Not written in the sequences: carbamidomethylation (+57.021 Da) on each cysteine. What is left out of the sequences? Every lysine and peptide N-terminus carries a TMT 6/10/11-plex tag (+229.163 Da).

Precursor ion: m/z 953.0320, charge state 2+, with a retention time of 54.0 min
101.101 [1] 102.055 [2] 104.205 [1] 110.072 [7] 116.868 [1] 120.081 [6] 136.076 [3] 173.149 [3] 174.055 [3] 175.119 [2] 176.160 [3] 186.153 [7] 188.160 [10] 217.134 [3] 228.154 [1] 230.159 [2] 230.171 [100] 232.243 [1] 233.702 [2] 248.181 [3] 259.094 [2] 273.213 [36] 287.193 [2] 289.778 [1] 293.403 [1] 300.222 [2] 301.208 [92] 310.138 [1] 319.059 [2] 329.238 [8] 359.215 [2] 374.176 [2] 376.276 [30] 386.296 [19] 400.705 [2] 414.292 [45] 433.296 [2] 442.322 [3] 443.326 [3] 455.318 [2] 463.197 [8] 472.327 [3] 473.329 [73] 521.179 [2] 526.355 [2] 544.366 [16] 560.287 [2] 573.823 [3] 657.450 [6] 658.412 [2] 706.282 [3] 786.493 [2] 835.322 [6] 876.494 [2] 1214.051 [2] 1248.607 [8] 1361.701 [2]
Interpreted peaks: y1 +K (376.276), y2 +P (473.329), y3 +A (544.366), y4 +I (657.450), y5 +E (786.493), b1 +A (301.208), b2 +L (414.292), b4 +PF (658.412), b8 (1248.607), b9 +I (1361.701), y2-H2O (455.318), y3-H2O (526.355), a1 (273.213), a2 (386.296), EE internal (259.094), PFW[+31.9898] internal (463.197), PFW[+31.9898]NE internal (706.282), PFW[+31.9898]NEE internal (835.322), immonium E (102.055), immonium F (120.081), cleaved tag (230.171)
Best match: ALPFW[+31.9898]NEEIAPK (0.90)
Modifications: dioxidation on W5 | Chemical formula: C84[13C]8H139N17[15N]2O24 | Monoisotopic mass: 1904.0449 Da | Mass error: +2.4 ppm | Matched intensity: 83% | Bond coverage: 8 of 11 | Species: Mus musculus | Order not fixed by the main ion series: P3-F4, W5-E7

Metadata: Biological source: Mus musculus. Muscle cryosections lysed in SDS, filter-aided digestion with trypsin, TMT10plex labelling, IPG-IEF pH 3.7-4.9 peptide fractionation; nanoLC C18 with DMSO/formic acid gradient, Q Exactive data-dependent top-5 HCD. Sample details: strain: C57BL/6 background; material: tibialis anterior muscle; health: mixed: healthy and Duchenne muscular dystrophy models; time: 80 weeks of age; multiplexed genotypes: wild type, mdx, mdx52 (3 mice each); fraction: IEF fraction 46. The peptides result from digestion with trypsin. Peptides were fragmented with HCD and the spectra were recorded on Q Exactive.